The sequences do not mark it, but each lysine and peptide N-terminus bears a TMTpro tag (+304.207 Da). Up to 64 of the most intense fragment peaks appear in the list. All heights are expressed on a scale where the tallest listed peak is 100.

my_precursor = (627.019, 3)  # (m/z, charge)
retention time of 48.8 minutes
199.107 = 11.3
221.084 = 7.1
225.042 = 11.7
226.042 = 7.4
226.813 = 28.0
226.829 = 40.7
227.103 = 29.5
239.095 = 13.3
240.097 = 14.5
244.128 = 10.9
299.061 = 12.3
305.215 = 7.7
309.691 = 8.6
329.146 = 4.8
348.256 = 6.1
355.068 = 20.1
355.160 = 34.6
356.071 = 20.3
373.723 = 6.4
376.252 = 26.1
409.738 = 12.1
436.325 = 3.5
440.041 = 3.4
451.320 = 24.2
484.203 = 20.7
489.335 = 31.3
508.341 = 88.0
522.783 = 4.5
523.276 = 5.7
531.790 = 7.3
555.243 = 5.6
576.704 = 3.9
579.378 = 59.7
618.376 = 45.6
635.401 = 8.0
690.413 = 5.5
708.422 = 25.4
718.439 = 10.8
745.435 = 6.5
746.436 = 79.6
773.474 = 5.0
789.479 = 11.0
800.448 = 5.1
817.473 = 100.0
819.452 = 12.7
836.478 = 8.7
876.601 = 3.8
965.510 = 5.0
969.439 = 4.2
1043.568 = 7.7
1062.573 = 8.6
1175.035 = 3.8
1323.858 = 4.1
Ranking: {"ALEQAPEQEAGK": 0.99}
Modifications: only the fixed ones
Molecular formula: C69[13C]14H137N17[15N]4O27
Calculated mass: 1878.0344 Da
Share of listed intensity explained: 73%
Bond coverage: 10 of 11
Stretches of unproven order: P6-E7
Assigned peaks:
199.107 = 11.3 PE-CO internal
221.084 = 7.1 n/a
225.042 = 11.7 n/a
226.042 = 7.4 n/a
226.813 = 28.0 n/a
226.829 = 40.7 n/a
227.103 = 29.5 PE internal
239.095 = 13.3 n/a
240.097 = 14.5 n/a
244.128 = 10.9 n/a
299.061 = 12.3 n/a
305.215 = 7.7 cleaved tag
309.691 = 8.6 n/a
329.146 = 4.8 EQA internal
348.256 = 6.1 a1+
355.068 = 20.1 n/a
355.160 = 34.6 PEQ internal
356.071 = 20.3 n/a
373.723 = 6.4 n/a
376.252 = 26.1 b1+
409.738 = 12.1 y5-H2O++
436.325 = 3.5 n/a
440.041 = 3.4 n/a
451.320 = 24.2 y1+
484.203 = 20.7 PEQE internal
489.335 = 31.3 b2+
508.341 = 88.0 y2+
522.783 = 4.5 y7-H2O++
523.276 = 5.7 y7-NH3++
531.790 = 7.3 y7++
555.243 = 5.6 PEQEA internal
576.704 = 3.9 n/a
579.378 = 59.7 y3+
618.376 = 45.6 b3+
635.401 = 8.0 n/a
690.413 = 5.5 y4-H2O+
708.422 = 25.4 y4+
718.439 = 10.8 a4+
745.435 = 6.5 n/a
746.436 = 79.6 b4+
773.474 = 5.0 n/a
789.479 = 11.0 a5+
800.448 = 5.1 b5-NH3+
817.473 = 100.0 b5+
819.452 = 12.7 y5-NH3+
836.478 = 8.7 y5+
876.601 = 3.8 n/a
965.510 = 5.0 n/a
969.439 = 4.2 n/a
1043.568 = 7.7 b7+
1062.573 = 8.6 y7+
1175.035 = 3.8 n/a
1323.858 = 4.1 n/a

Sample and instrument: Enzyme used for proteolysis: trypsin. The mass spectrometer was Orbitrap Fusion Lumos.